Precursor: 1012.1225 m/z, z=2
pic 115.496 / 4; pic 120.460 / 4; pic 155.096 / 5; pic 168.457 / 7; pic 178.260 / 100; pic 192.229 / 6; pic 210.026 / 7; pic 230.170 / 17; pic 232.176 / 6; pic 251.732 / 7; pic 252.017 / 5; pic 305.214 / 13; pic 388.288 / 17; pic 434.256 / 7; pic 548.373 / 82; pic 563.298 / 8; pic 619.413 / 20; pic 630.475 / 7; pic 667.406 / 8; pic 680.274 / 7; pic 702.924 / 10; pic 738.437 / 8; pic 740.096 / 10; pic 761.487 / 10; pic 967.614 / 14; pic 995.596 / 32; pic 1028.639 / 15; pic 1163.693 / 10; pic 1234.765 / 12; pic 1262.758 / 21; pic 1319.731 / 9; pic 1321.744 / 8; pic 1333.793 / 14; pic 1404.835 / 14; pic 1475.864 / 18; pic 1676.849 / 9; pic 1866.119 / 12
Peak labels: y2 at 548.373, y3 at 619.413, y5 at 761.487, y8 at 1028.639, b1 at 434.256, b2 at 563.298, b3 at 995.596, b5 at 1163.693, b6 at 1262.758, b7 at 1333.793, b7++ at 667.406, b8 at 1404.835, b8++ at 702.924, b9 at 1475.864, b9++ at 738.437, a3 at 967.614, a6 at 1234.765, whole tag at 305.214
ID: (tmtpro)-EEK(tmtpro)PAVAAAPK(tmtpro)
ID confidence: 0.99
Mods: a TMTpro tag on the N-terminus, a TMTpro tag on K3 and a TMTpro tag on K11
Molecular formula: C73[13C]21H158N16[15N]6O25
Calculated mass: 2022.2295 Da
Error: +0.5 ppm
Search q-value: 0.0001
Protein match: Alpha-crystallin B chain (Cryab, P23927)
Protein positions: 164-174
Neutral mass: 2022.230 Da
Residues whose order the peaks leave open: P4-A5, P10-K11

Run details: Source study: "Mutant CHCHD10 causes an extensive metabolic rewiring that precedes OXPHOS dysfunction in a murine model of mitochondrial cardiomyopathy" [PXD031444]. The sample is from Mus musculus. Experimental condition: material: heart. The protein sample was treated with trypsin for digestion. The spectra come from Orbitrap Fusion Lumos, and fragmentation was by HCD.